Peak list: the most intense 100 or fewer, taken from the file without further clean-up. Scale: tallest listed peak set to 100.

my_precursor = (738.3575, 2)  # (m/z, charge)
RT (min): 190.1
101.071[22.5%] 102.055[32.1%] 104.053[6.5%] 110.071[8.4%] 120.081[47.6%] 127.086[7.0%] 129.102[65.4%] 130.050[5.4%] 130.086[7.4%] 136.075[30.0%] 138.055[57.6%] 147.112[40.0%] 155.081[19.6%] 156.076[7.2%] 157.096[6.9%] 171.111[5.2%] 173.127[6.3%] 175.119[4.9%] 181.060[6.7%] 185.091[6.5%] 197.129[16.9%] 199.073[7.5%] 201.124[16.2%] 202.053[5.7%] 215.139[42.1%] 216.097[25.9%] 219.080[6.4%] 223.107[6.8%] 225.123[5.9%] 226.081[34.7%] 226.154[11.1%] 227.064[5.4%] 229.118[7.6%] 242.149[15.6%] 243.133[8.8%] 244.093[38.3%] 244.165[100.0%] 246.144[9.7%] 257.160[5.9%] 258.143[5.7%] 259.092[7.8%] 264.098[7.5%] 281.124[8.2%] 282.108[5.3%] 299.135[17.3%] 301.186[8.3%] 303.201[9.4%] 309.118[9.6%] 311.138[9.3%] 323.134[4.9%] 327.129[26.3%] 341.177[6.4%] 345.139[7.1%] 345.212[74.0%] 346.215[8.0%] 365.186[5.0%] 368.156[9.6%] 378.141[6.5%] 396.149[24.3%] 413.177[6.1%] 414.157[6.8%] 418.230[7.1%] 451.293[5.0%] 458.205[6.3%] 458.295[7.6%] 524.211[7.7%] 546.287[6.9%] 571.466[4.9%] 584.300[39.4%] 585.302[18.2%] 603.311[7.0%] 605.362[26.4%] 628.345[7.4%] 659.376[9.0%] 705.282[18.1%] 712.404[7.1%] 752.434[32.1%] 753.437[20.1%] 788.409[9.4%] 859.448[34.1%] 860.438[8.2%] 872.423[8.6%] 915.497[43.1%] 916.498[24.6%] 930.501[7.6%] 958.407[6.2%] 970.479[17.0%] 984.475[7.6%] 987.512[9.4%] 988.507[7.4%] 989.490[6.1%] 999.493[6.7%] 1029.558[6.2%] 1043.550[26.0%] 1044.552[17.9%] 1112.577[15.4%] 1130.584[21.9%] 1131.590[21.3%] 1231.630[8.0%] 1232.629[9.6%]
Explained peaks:
101.071	imm(Q)
102.055	a1+
120.081	imm(F)
129.102	y1-H2O+
130.086	y1-NH3+
136.075	imm(Y)
147.112	y1+
197.129	internal IT-H2O
215.139	internal IT
216.097	a2+
226.081	b2-H2O+
226.154	y2-H2O+
227.064	b2-NH3+
244.093	b2+
244.165	y2+
311.138	internal YF
327.129	b3-H2O+
345.139	b3+
345.212	y3+
346.215	y3+ M+1
414.157	b4-H2O+
458.205	internal YFF
458.295	y4+
605.362	y5+
705.282	b6-H2O+
752.434	y6+
753.437	y6+ M+1
915.497	y7+
916.498	y7+ M+1
1043.550	y8+
1044.552	y8+ M+1
1112.577	y9-H2O+
1130.584	y9+
1131.590	y9+ M+1
1231.630	y10+
1232.629	y10+ M+1
Matches:
* ENTSQYFFITPK picked at isotope +1, probability 0.90
Modified residues: none; Bonds covered: 10 of 11; Measured neutral mass: 1474.700 Da (M+1 peak); Order taken from the database: E1-N2

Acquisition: Sample source (organism): Homo sapiens. Experimental condition: fraction: 10. Proteolysis was carried out with trypsin. The fragmentation method was HCD.